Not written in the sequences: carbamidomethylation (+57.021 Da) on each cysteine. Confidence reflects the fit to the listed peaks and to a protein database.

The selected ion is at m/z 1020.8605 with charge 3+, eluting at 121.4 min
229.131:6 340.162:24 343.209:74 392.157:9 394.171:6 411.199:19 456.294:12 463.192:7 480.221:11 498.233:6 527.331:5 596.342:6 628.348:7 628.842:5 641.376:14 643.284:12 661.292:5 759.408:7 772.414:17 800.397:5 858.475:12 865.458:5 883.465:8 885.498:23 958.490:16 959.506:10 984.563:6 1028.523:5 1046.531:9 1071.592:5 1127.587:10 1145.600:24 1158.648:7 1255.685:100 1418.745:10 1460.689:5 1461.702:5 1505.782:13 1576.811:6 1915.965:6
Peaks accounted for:
229.131 y2-17
340.162 internal PGGQ
343.209 y3
411.199 internal PGGQA
456.294 y4
498.233 internal PGGQAS
527.331 y5
628.348 y12(2+)
641.376 y6
772.414 y7
865.458 b9-18
883.465 b9
885.498 y8
958.490 y19(2+)
984.563 y9
1028.523 b10-18
1046.531 b10
1071.592 y10
1127.587 b11-18
1145.600 b11
1255.685 y12
1418.745 y13
1505.782 y14
1576.811 y15
1915.965 y19
Proposed peptide: WTPVSAAGLYVPGGQASYPSSVLMNAIPAR
Confidence: 0.99
Monoisotopic mass: 3059.5539 Da
Share of listed intensity explained: 79%
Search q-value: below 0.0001
Protein match: Histidinol dehydrogenase (hisD, A1B3F7)
Measured neutral mass: 3059.560 Da
Stretches of unproven order: W1-L9, P12-Q15, P19-S20, P28-R30

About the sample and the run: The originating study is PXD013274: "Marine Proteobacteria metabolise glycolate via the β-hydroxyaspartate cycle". Organism(s): Paracoccus denitrificans PD1222. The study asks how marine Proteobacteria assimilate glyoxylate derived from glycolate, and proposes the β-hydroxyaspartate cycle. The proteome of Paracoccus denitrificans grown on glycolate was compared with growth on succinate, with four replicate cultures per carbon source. Conditions of this sample: strain: PD1222; material: cells; time: mid-exponential phase; extract: SDS lysate, tryptic peptides (SP3). Enzyme used for proteolysis: trypsin. Mass spectrometer: Q Exactive.